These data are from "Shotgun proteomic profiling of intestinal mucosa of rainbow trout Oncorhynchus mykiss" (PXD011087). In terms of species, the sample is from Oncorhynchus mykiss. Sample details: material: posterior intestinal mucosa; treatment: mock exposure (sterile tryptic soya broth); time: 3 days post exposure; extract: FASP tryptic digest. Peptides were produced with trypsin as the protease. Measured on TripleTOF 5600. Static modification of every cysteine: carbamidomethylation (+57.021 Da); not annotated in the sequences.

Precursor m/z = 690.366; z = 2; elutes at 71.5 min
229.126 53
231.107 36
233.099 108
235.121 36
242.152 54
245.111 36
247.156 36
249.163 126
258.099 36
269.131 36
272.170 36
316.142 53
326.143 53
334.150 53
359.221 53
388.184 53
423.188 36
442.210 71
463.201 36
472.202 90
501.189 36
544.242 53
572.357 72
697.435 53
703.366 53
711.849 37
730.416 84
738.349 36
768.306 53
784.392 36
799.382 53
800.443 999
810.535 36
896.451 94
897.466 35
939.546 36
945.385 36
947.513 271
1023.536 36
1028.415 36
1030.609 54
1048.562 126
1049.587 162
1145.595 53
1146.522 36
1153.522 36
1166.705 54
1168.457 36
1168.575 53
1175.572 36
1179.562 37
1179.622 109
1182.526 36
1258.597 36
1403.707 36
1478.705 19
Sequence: VTMTFPMVNLAR - 90%
Modified residues: none
Explained intensity: 41%
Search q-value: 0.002
Measured neutral mass: 1378.717 Da
Residues whose order the peaks leave open: V1-T2, P6-M7, V8-R12
Explained peaks: y2-NH3+ 229.13, PMVN internal 442.21, y5+ 572.36, y7+ 800.44, y8+ 947.51, y9+ 1048.56, y10+ 1179.62